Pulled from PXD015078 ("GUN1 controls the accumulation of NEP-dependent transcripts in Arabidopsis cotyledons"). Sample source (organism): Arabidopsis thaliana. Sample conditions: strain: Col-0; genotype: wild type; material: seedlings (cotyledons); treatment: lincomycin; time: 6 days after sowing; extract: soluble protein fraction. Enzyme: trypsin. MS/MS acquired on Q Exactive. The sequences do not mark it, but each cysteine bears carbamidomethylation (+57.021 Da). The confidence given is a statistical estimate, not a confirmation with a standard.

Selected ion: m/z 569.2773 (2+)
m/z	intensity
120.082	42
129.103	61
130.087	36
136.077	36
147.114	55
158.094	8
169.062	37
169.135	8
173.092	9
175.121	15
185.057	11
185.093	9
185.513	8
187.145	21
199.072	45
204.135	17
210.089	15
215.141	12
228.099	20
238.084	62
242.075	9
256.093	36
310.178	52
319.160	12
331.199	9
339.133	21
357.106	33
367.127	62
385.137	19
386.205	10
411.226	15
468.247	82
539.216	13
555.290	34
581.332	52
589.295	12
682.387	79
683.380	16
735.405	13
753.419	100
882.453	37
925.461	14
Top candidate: AN(-nh3)SEATLGTYK, 75%
Neutral mass: 1136.540 Da
Explained peaks: y1 at 147.114, y2 at 310.178, y3 at 411.226, y4 at 468.247, y5 at 581.332, y6 at 682.387, y7 at 753.419, y8 at 882.453, b2 at 169.062, b3 at 256.093, b4 at 385.137, y1-H2O at 129.103, y1-NH3 at 130.087, y7-H2O at 735.405, b3-H2O at 238.084, b4-H2O at 367.127, b6-H2O at 539.216, a3 at 228.099, AT internal at 173.092, N(-nh3)S internal at 185.057, TL-CO internal at 187.145, TL internal at 215.141, Y immonium at 136.077